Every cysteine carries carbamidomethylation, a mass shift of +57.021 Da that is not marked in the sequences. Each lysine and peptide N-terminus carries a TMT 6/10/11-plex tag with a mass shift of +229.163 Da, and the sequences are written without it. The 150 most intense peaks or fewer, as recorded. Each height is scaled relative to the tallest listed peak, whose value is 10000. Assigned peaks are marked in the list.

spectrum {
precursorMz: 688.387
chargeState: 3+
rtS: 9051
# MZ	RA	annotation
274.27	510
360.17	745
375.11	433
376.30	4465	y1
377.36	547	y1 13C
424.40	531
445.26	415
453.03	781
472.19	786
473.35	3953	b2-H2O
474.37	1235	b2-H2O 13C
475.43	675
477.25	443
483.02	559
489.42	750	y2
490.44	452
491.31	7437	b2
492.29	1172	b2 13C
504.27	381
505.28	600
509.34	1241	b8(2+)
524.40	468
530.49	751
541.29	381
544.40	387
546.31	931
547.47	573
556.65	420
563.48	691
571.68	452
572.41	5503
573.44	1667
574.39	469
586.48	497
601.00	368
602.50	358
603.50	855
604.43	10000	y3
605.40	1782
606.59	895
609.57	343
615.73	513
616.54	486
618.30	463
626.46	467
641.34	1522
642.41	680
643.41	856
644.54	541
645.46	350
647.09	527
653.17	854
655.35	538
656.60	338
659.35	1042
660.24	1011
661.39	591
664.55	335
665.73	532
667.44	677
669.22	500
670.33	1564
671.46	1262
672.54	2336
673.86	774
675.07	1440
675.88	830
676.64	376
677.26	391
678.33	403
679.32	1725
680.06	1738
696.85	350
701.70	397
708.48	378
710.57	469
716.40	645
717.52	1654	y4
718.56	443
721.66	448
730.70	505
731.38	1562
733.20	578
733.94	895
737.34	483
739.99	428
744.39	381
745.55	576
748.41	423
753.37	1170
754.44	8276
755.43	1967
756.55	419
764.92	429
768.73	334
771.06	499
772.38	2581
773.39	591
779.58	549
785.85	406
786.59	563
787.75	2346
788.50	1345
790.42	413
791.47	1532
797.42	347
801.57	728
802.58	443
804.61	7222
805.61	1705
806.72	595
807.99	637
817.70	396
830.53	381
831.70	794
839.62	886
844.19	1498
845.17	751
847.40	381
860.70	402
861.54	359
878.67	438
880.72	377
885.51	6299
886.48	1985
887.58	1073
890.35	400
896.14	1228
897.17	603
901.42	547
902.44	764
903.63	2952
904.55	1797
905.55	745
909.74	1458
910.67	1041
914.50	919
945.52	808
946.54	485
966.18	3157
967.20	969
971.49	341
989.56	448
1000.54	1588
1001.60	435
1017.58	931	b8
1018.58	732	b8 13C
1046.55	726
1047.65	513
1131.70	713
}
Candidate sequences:
#1 NM(ox)GGILGEDLTLDLK, 99%
Formula: C84[13C]8H157N19[15N]2O29S
Theoretical neutral mass: 2062.1386 Da
Intensity explained: 20%
Cleavages seen: 6 of 14
Neutral mass: 2062.139 Da

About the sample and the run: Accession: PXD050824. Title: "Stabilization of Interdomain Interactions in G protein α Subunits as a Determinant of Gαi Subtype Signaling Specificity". Origin (species): Homo sapiens. The peptides come from proteins digested with trypsin. MS/MS on Orbitrap Fusion, fragmentation by CID. MS2 resolution: low (0.5 m/z tolerance).